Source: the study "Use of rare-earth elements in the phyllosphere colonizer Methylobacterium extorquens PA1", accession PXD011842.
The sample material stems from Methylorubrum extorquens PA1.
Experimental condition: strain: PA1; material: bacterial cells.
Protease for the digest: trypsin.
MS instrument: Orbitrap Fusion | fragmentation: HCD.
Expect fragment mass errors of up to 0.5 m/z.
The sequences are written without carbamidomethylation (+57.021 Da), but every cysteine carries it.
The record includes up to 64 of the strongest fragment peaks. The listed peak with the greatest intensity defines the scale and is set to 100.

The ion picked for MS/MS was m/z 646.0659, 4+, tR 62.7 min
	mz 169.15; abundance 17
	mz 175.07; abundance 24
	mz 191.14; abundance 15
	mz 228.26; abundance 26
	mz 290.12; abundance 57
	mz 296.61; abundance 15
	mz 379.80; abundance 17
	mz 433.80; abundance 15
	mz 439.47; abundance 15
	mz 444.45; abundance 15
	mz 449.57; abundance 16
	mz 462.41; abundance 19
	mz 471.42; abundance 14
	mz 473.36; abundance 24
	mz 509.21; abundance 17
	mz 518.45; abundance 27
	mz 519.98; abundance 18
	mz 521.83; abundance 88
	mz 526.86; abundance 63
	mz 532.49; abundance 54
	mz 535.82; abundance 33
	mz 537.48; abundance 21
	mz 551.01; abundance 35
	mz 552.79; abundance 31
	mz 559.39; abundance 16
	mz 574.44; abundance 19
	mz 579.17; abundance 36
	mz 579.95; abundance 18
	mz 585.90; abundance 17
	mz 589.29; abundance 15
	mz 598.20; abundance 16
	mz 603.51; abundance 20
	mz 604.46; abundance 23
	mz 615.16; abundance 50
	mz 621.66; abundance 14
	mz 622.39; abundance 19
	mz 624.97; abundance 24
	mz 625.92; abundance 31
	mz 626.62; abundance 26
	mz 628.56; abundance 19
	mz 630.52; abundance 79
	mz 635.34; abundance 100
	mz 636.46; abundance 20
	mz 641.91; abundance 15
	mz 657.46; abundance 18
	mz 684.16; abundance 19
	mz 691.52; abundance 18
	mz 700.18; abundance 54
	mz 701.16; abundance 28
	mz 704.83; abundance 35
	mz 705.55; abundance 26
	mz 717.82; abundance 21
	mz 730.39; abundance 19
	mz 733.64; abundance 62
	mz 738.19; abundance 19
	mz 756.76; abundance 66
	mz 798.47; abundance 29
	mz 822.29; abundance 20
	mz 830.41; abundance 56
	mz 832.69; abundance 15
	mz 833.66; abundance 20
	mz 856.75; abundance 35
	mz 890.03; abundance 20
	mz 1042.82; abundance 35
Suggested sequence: AFRDCDGTM[Oxidation]LEINPLVVTKDDR
Posterior probability: 99%
Elemental formula: C108H177N31O38S2 | Monoisotopic mass: 2580.2312 Da | Mass error: +1.3 ppm | Intensity explained: 31% | Bond coverage: 9 of 21 | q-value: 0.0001 | Protein: Succinate--CoA ligase [ADP-forming] subunit beta (mtkA, A0A1S1P402) | Position in protein: 187-208 | Organism: Methylorubrum extorquens
Interpreted peaks: 290.12 = y2, 462.41 = b8 2+ or a4, 473.36 = b4-NH3 or y8 2+, 535.82 = b9 2+, 579.17 = y10 2+, 635.34 = y11 2+, 641.91 = prec-H2O 4+, 700.18 = y12 2+, 733.64 = y6, 756.76 = y13 2+, 830.41 = y14 2+, 832.69 = y7, 1042.82 = y9